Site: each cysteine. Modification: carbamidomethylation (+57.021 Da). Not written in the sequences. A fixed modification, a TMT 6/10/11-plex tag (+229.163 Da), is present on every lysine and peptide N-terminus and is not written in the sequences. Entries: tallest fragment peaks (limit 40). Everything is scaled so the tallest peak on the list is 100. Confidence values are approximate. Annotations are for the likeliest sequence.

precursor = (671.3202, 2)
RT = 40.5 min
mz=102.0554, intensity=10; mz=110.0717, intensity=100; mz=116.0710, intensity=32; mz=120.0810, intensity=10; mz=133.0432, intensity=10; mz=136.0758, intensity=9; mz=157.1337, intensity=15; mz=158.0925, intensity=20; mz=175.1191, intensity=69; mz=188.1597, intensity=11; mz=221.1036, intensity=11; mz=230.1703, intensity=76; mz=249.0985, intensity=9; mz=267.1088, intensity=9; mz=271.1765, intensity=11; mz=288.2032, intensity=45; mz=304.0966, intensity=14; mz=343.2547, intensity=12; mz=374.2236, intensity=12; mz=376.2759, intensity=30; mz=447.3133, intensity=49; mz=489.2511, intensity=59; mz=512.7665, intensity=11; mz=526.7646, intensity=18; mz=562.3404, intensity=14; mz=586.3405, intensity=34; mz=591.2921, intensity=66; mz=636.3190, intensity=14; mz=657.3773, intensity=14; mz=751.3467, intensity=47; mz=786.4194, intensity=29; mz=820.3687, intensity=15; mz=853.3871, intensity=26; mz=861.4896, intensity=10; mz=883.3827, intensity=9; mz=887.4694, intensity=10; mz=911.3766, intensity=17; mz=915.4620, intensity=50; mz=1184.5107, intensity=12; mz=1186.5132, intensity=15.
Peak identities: 175.1191 is y1 +R; 288.2032 is y2 +L; 591.2921 is y4 +CE(+14.02); 853.3871 is y6 +FD; 374.2236 is b2 +GS; 489.2511 is b3 +D; 636.3190 is b4 +F; 751.3467 is b5 +D; 911.3766 is b6 +C; 158.0925 is y1-NH3; 271.1765 is y2-NH3; 883.3827 is a6; 120.0810 is F immonium; 133.0432 is C(cam) immonium; 230.1703 is tag ion
Best hit: GSDFDCE(+14.02)LR
Chance of being right: 90%
Alternatives: nothing close
Modifications: methylation on E7; Molecular formula: C53[13C]4H89N14[15N]O20S; Precursor mass error: +1.9 ppm; Backbone bonds with an ion: 7 of 8; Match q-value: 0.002; Observed mass: 1340.626 Da; Residues whose order the peaks leave open: G1-S2

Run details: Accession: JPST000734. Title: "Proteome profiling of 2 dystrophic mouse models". Species: Mus musculus. Sample conditions: strain: C57BL/6 background; material: tibialis anterior muscle; health: mixed: healthy and Duchenne muscular dystrophy models; time: 16 weeks of age; multiplexed genotypes: wild type, mdx, mdx52 (3 mice each); fraction: IEF fraction 23. enzyme=trypsin. Instrument: Q Exactive (fragmentation by HCD).